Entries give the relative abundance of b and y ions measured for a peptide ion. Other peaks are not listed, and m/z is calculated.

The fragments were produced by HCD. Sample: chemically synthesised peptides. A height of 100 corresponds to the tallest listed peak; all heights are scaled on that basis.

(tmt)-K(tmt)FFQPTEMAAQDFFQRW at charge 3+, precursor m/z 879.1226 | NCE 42
-----
205.097(7) <y1>
245.132(2) <y3++>
294.218(35) <b1++>
361.198(10) <y2>
367.752(53) <b2++>
441.286(71) <b3++>
489.257(9) <y3>
505.315(100) <b4++>
553.842(8) <b5++>
587.428(44) <b1>
604.366(23) <b6++>
636.325(11) <y4>
668.887(47) <b7++>
734.497(20) <b2>
769.926(11) <b9++>
783.394(61) <y5>
881.565(21) <b3>
898.421(8) <y6>
1009.624(23) <b4>
1026.479(4) <y7>
1097.516(14) <y8>
1168.553(12) <y9>
1299.594(10) <y10>
1428.636(4) <y11>
1529.684(3) <y12>
1626.737(6) <y13>
-----

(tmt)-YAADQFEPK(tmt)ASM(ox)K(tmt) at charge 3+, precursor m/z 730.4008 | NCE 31
-----
376.276(12) <y1>
393.234(25) <b1>
464.271(12) <b2>
568.349(100) <y6++>
650.335(75) <b4>
754.911(25) <b9++>
770.434(50) <y9++>
778.393(25) <b5>
790.430(12) <b10++>
898.984(25) <y12++>
925.462(12) <b6>
1054.504(75) <b7>
-----

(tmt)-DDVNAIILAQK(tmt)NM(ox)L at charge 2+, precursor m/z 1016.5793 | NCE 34
-----
345.197(32) <b1>
460.224(100) <b2>
559.292(32) <b3>
673.335(44) <b4>
744.373(78) <b5>
750.438(6) <y4>
820.493(42) <b11++>
857.457(83) <b6>
877.514(36) <b12++>
878.497(11) <y5>
949.534(32) <y6>
951.032(5) <b13++>
970.541(52) <b7>
1062.618(12) <y7>
1083.625(32) <b8>
1154.662(21) <b9>
1175.702(11) <y8>
1282.720(11) <b10>
1288.786(4) <y9>
1359.823(4) <y10>
-----

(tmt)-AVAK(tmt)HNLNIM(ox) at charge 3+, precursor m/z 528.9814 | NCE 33
-----
166.053(39) <y1>
279.137(31) <y2>
301.207(4) <b1>
393.180(6) <y3>
400.276(4) <b2>
414.789(14) <b4++>
483.318(33) <b5++>
540.340(42) <b6++>
596.882(38) <b7++>
653.903(100) <b8++>
710.445(15) <b9++>
-----

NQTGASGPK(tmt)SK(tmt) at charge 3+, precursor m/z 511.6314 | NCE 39
-----
243.109(25) <b2>
344.156(5) <b3>
376.276(6) <y1>
410.786(2) <y3++>
459.313(37) <y4++>
463.308(9) <y2>
472.215(1) <b5>
487.824(47) <y5++>
531.340(71) <y6++>
566.858(21) <y7++>
595.369(90) <y8++>
645.893(100) <y9++>
974.640(2) <y5>
-----

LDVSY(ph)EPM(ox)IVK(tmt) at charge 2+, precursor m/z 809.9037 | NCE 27
-----
229.118(8) <b2>
328.187(10) <b3>
376.276(38) <y1>
415.219(5) <b4>
416.762(28) <y5++>
475.344(29) <y2>
481.283(3) <y6++>
588.428(11) <y3>
646.314(9) <y8++>
658.248(7) <b5>
695.848(10) <y9++>
735.464(3) <y4>
787.291(22) <b6>
832.516(100) <y5>
961.559(21) <y6>
1031.379(3) <b8>
1144.463(4) <b9>
1204.589(9) <y7>
1243.532(3) <b10>
1291.621(6) <y8>
-----

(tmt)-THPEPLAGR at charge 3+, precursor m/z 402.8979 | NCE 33
-----
175.119(11) <y1>
232.140(6) <y2>
234.642(8) <b2++>
257.161(16) <y5++>
283.168(1) <b3++>
303.178(16) <y3>
331.218(32) <b1>
347.690(9) <b4++>
416.262(19) <y4>
468.277(79) <b2>
513.314(100) <y5>
642.357(8) <y6>
694.372(4) <b4>
739.410(4) <y7>
-----

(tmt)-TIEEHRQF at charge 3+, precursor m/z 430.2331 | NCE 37
-----
166.086(23) <y1>
294.156(20) <y4++>
331.218(100) <b1>
444.302(88) <b2>
450.246(37) <y3>
498.277(6) <b6++>
573.345(77) <b3>
587.305(43) <y4>
702.387(31) <b4>
716.347(19) <y5>
845.390(18) <y6>
-----

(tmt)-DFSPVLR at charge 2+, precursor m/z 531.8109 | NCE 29
-----
175.119(100) <y1>
288.203(7) <y2>
345.197(39) <b1>
484.324(7) <y4>
492.266(9) <b2>
571.356(8) <y5>
579.298(43) <b3>
676.350(4) <b4>
718.425(38) <y6>
775.419(77) <b5>
888.503(52) <b6>
-----

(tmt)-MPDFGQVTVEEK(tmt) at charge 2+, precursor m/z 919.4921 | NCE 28
-----
361.211(100) <b1>
376.276(23) <y1>
458.263(2) <b2>
505.318(19) <y2>
573.290(51) <b3>
633.351(2) <y9++>
634.361(18) <y3>
720.359(9) <b4>
733.429(8) <y4>
739.390(39) <y11++>
777.380(3) <b5>
834.477(20) <y5>
905.439(9) <b6>
933.545(10) <y6>
1004.507(9) <b7>
1061.604(4) <y7>
1105.555(3) <b8>
1118.625(7) <y8>
1204.623(5) <b9>
1265.694(29) <y9>
1333.666(5) <b10>
1462.708(5) <b11>
1477.774(31) <y11>
-----

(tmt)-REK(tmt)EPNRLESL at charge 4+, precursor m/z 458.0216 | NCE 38
-----
132.102(31) <y1>
193.639(3) <b1++>
219.134(20) <y2>
258.161(6) <b2++>
291.529(5) <b3+++>
334.543(100) <b4+++>
366.894(4) <b5+++>
404.908(12) <b6+++>
436.790(3) <b3++>
456.942(9) <b7+++>
494.637(3) <b8+++>
501.311(8) <b4++>
515.314(4) <b2>
537.651(14) <b9+++>
566.661(8) <b10+++>
606.859(7) <b6++>
617.362(6) <y5>
828.457(47) <y7>
-----

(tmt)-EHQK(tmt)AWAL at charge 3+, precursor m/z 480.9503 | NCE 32
-----
132.102(10) <y1>
203.139(12) <y2>
248.639(7) <b2++>
312.669(24) <b3++>
359.213(10) <b1>
389.218(3) <y3>
491.298(51) <b4++>
496.272(24) <b2>
526.816(100) <b5++>
619.856(27) <b6++>
624.330(2) <b3>
655.375(13) <b7++>
817.513(4) <y5>
-----

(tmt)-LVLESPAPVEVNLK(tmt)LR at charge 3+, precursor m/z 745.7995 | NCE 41
-----
175.119(29) <y1>
288.203(8) <y2>
323.234(1) <y3++>
343.254(94) <b1>
379.776(4) <y4++>
436.798(3) <y5++>
442.323(93) <b2>
486.332(24) <y6++>
550.853(6) <y7++>
555.407(60) <b3>
600.387(3) <y8++>
645.461(8) <y3>
648.914(79) <y9++>
684.449(100) <b4>
732.959(22) <y11++>
758.545(8) <y4>
771.481(82) <b5>
776.475(18) <y12++>
840.996(5) <y13++>
868.534(5) <b6>
872.588(21) <y5>
897.538(7) <y14++>
939.571(46) <b7>
947.072(3) <y15++>
971.656(23) <y6>
1031.140(3) <b15++>
1100.699(25) <y7>
1135.692(2) <b9>
1199.767(12) <y8>
1264.735(3) <b10>
1296.820(54) <y9>
1367.857(13) <y10>
1464.910(25) <y11>
1551.942(10) <y12>
1680.985(5) <y13>
1794.069(1) <y14>
-----

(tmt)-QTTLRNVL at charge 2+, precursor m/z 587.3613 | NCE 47
-----
132.102(9) <y1>
231.170(11) <y2>
358.229(59) <b1>
415.258(39) <b5++>
459.276(53) <b2>
472.280(16) <b6++>
501.314(14) <y4>
560.324(100) <b3>
614.398(8) <y5>
673.408(36) <b4>
715.446(8) <y6>
816.494(13) <y7>
-----